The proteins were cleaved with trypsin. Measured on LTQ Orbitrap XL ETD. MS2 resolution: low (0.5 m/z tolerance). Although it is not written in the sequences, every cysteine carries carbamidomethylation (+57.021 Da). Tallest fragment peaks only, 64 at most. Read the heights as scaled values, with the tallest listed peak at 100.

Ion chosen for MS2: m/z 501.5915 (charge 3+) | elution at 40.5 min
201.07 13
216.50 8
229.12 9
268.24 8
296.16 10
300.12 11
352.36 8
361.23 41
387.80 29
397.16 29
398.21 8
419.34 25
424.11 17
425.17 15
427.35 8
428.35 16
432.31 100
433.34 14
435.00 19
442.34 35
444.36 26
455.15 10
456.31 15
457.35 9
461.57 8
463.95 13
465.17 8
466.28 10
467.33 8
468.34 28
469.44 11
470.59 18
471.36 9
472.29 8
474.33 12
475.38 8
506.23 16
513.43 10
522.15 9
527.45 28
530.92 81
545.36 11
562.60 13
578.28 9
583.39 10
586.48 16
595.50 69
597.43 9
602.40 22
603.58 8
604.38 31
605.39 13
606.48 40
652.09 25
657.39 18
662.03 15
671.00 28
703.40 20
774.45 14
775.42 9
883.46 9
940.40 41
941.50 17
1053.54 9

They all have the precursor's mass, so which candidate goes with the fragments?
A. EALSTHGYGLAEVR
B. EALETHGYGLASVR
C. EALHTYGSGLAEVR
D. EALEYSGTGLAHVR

EALETHGYGLASVR, labeled B. In terms of matched b and y ions, the counts are 5 for A, 9 for B, 4 for C and 5 for D.

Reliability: 99%
Fragment annotation: 201.07 is b2 | 216.50 is y4++ | 296.16 is b3-H2O | 361.23 is y3 | 432.31 is y4 | 433.34 is y4 M+1 | 442.34 is b8-H2O++ | 527.45 is b10-H2O++ or y5-H2O | 530.92 is y10++ | 545.36 is y5 | 595.50 is y11++ | 602.40 is y6 | 603.58 is y6 M+1 | 606.48 is b12-H2O++ | 652.09 is y12++ | 940.40 is b9-H2O | 941.50 is b9-H2O M+1